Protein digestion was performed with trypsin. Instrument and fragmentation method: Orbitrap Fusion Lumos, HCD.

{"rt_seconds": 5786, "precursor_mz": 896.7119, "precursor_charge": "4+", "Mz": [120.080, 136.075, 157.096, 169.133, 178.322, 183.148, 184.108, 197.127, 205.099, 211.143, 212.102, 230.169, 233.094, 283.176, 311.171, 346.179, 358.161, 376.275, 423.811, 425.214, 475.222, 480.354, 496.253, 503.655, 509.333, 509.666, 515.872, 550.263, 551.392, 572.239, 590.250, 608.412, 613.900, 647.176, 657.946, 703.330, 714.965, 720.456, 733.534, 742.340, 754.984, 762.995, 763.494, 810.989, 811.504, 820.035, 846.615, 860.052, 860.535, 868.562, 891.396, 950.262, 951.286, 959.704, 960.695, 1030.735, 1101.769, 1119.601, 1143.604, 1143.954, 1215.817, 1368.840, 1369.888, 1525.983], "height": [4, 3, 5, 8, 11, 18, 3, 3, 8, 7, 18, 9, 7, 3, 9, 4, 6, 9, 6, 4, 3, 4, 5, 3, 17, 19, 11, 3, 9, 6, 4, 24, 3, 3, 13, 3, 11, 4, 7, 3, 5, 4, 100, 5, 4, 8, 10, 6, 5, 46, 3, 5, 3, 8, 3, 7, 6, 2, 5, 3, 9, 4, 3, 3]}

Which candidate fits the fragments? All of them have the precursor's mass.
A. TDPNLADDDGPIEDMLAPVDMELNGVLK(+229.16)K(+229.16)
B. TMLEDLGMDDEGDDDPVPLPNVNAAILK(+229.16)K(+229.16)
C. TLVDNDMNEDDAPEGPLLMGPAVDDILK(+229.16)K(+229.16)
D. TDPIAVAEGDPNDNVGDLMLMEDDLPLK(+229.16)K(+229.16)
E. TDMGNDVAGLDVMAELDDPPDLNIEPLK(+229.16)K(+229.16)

Select B (TMLEDLGMDDEGDDDPVPLPNVNAAILK(+229.16)K(+229.16)).

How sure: firm, 99%
Peak assignments: [(169.133, "PV-CO internal"), (183.148, "PL-CO internal"), (184.108, "PN-CO internal"), (197.127, "PV internal"), (205.099, "a2"), (211.143, "PL internal"), (212.102, "PN internal"), (230.169, "cleaved tag"), (233.094, "b2"), (311.171, "PNV internal"), (346.179, "b3"), (358.161, "LED internal"), (376.275, "y1"), (423.811, "y3++"), (425.214, "PNVN internal"), (475.222, "b4"), (480.354, "y4++"), (496.253, "PNVNA internal"), (509.333, "y10+++"), (509.666, "y10+++ 13C"), (515.872, "y5++"), (551.392, "y6++"), (572.239, "b5-H2O"), (590.250, "b5"), (608.412, "y7++"), (657.946, "y8++"), (703.330, "b6"), (714.965, "y9++"), (733.534, "y2"), (742.340, "b7-H2O"), (754.984, "y10-NH3++"), (763.494, "y10++"), (820.035, "y11++"), (846.615, "y3"), (860.052, "y12-NH3++"), (868.562, "y12++"), (891.396, "b8"), (959.704, "y4"), (1030.735, "y5"), (1101.769, "y6"), (1215.817, "y7"), (1525.983, "y10")]